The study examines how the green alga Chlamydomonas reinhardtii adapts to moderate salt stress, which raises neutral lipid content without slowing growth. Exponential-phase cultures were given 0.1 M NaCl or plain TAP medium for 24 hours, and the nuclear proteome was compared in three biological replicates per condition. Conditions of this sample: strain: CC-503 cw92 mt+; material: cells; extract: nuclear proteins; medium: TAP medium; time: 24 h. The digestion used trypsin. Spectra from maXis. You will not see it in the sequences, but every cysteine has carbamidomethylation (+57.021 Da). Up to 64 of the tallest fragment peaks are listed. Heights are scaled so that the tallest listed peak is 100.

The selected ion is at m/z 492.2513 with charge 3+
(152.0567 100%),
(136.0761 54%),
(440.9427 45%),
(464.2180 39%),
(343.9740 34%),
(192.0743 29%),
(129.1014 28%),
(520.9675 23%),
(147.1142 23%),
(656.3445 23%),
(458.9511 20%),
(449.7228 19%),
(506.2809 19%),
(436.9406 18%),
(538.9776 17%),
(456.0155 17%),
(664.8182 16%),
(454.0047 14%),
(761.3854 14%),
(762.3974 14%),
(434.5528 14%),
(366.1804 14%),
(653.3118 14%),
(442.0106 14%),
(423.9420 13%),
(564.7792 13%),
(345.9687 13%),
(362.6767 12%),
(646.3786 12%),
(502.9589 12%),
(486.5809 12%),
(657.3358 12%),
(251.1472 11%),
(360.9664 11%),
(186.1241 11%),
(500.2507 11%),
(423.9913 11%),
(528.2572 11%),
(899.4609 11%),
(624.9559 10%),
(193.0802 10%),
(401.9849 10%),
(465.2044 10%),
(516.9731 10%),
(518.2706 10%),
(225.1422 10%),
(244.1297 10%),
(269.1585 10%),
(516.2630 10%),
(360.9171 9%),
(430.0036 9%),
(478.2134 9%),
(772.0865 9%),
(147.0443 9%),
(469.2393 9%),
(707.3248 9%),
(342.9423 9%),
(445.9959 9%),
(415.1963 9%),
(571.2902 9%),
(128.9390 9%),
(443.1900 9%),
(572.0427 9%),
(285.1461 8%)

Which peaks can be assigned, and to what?
136.0761 = Imm-Y; 464.2180 = b4+; 129.1014 = y1-H2O+; 147.1142 = y1+; 656.3445 = y11++; 449.7228 = y7++; 506.2809 = y8++; 664.8182 = b11++; 761.3854 = y6+; 366.1804 = int DIH; 646.3786 = y5+; 486.5809 = p-NH3+++; 518.2706 = y4+; 415.1963 = b7++

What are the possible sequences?
* YGKDIHDKNWAK | 0.99

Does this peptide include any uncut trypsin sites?
2 missed: after K3 and K8.

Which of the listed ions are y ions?
y1, y4, y5, y6, y7, y8 and y11.

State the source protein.
Uncharacterized protein (CHLRE_13g567450v5, A8HRZ0), residues 80 to 91.